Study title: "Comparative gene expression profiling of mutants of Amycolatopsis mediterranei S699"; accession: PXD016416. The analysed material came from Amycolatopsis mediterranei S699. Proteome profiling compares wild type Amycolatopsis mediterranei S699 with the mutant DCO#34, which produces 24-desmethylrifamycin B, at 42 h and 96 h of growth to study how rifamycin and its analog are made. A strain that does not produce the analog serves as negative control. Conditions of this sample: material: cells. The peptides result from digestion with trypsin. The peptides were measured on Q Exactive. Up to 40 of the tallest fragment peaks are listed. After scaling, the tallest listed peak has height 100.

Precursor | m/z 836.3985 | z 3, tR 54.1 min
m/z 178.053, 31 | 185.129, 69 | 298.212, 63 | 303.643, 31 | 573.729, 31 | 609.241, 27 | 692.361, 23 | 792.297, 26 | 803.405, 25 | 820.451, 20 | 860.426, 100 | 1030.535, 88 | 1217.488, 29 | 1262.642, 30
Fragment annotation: {"803.41": "y_7", "860.43": "y_8 +G", "1030.54": "y_10 +GI", "792.30": "b_6", "573.73": "b_9 2+ +PEQ", "1217.49": "b_10 +A", "609.24": "b_10 2+"}
Best match: GDFDH(+57.02)YPEQAFLGIGGLEDLEK (prob. 0.15); or GDFD(+57.02)HYPEQAFLGIGGLEDLEK (prob. 0.10); or GD(+57.02)FDHYPEQAFLGIGGLEDLEK (prob. 0.10); or (+57.02)-GDFDHYPEQAFLGIGGLEDLEK (prob. 0.05)
Precursor neutral mass: 2506.174 Da